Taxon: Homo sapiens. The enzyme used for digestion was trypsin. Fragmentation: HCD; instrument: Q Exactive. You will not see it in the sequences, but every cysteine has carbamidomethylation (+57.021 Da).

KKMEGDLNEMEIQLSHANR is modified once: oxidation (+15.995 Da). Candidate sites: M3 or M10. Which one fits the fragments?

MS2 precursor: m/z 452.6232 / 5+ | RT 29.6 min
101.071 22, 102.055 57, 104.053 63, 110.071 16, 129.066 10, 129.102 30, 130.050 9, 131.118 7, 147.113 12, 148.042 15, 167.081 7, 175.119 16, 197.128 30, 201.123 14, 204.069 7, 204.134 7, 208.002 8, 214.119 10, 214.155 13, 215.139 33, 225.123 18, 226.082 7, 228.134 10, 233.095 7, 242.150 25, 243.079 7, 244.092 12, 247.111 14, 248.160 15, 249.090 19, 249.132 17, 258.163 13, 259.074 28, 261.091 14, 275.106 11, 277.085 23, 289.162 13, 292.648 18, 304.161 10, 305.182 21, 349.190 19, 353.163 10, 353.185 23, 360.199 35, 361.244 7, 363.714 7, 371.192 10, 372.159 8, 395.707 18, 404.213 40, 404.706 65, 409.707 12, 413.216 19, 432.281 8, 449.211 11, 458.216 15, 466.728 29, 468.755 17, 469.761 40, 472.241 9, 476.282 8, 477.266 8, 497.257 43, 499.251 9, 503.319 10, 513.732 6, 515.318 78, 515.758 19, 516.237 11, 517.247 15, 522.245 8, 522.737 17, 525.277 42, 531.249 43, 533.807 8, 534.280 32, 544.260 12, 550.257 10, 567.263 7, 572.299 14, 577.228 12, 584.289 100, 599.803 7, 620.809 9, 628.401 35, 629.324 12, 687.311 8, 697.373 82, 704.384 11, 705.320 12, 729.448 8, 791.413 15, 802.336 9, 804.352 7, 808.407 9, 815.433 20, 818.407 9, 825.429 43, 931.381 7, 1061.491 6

Site: M3. Peptide: KKM[+15.9949]EGDLNEMEIQLSHANR. On the basis of b7++ at 409.707, b8++ at 466.728 and b9++ at 531.249, the site that fits is M3, not M10.

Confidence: 99%
Ions assigned: 101.071 -> imm(Q); 102.055 -> imm(E); 104.053 -> imm(M); 110.071 -> imm(H); 129.102 -> b2++; 175.119 -> y1; 201.123 -> internal LS; 214.155 -> internal IQ-CO; 226.082 -> internal NE-H2O; 228.134 -> internal LN; 233.095 -> internal EM-CO; 242.150 -> internal IQ; 243.079 -> internal EM-H2O; 244.092 -> internal NE; 249.090 -> internal M[+15.9949]E-CO; 249.132 -> y4++; 259.074 -> internal M[+15.9949]E-H2O; 261.091 -> internal EM; 277.085 -> internal M[+15.9949]E; 289.162 -> y2; 292.648 -> y5++; 349.190 -> y6++; 353.163 -> b6++; 360.199 -> y3; 371.192 -> internal EIQ; 404.213 -> y7-H2O++; 404.706 -> y7-NH3++; 409.707 -> b7++; 413.216 -> y7++; 458.216 -> b8-NH3++; 466.728 -> b8++; 469.761 -> y8++; 497.257 -> y4; 522.245 -> b9-H2O++; 522.737 -> b9-NH3++; 525.277 -> y9-H2O++; 531.249 -> b9++; 534.280 -> y9++; 567.263 -> y5-NH3; 584.289 -> y5; 599.803 -> y10++; 687.311 -> b6-H2O; 697.373 -> y6; 705.320 -> b6; 808.407 -> y7-NH3; 818.407 -> b7; 825.429 -> y7; 1061.491 -> b9